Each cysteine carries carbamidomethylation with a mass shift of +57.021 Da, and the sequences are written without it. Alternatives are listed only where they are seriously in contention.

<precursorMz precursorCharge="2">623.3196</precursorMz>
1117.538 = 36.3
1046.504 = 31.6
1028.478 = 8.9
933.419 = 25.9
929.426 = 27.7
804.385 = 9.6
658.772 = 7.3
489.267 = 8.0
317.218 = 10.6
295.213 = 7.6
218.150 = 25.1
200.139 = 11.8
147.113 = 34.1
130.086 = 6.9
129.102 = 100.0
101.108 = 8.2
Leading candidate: KALEEADGDVAK, probability 0.99
PTMs: none; Molecular formula: C52H88N14O21; Theoretical neutral mass: 1244.6248 Da; Share of listed intensity explained: 93%; Bond coverage: 7 of 11
Fragment assignments: 101.108 = a1, 129.102 = y1-H2O, 130.086 = y1-NH3, 147.113 = y1, 200.139 = b2, 218.150 = y2, 295.213 = b3-H2O, 317.218 = y3, 489.267 = y5, 929.426 = b9, 933.419 = y9, 1046.504 = y10, 1117.538 = y11

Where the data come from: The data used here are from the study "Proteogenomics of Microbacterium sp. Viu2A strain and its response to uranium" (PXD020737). The analysed material came from Microbacterium sp. The sample: strain: Viu2A. Peptides were produced with trypsin as the protease. Instrument: Q Exactive HF.